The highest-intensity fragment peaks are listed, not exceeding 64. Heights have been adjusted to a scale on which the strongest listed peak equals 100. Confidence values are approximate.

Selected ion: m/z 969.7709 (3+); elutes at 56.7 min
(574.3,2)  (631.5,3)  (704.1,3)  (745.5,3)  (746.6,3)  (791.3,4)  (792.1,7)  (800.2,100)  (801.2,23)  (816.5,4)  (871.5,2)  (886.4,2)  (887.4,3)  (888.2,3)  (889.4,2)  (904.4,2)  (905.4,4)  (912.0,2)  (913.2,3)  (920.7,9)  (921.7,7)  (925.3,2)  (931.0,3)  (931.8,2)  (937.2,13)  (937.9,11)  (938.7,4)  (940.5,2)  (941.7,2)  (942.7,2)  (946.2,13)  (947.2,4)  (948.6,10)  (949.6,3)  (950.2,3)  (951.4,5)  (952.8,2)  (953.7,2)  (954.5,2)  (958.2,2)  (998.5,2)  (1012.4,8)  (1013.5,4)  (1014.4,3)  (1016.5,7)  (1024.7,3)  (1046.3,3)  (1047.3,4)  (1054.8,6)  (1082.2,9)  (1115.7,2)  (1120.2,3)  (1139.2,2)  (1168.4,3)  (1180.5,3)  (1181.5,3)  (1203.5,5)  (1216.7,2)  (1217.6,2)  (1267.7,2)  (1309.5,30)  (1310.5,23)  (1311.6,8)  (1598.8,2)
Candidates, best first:
1. RSS[+79.9663]LM[+15.9949]EPDPAEPPSTTVEAANGAEQAR	50%
2. RS[+79.9663]SLM[+15.9949]EPDPAEPPSTTVEAANGAEQAR	45%
The peaks do not settle the modification site.
Measured neutral mass: 2906.291 Da
Interpreted peaks under the best match: 800.2 = b6 or y16++, 1309.5 = b11, 1310.5 = b11 iso1, 937.2 = precursor-H3PO4+++, 946.2 = b17++, 937.9 = b17-NH3++ or b17-H2O++, 948.6 = y19++, 1082.2 = b20++, 1012.4 = b8, 1016.5 = y10, 816.5 = y8, 1013.5 = b8 iso1, 1180.5 = b10, 745.5 = y7, 1181.5 = b10 iso1, 887.4 = y9, 1598.8 = y16, 574.3 = y5, 1267.7 = b24++, 1216.7 = y12

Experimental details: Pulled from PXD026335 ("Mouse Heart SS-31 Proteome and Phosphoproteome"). Derived from Mus musculus. Conditions of this sample: material: heart; extract: phosphopeptide enrichment (Fe-IMAC); method: LTQ Orbitrap Velos, CID ion trap MS/MS. Protease for the digest: trypsin. Fragmentation technique: CID. Low-resolution MS/MS; allow 0.5 m/z on fragment masses.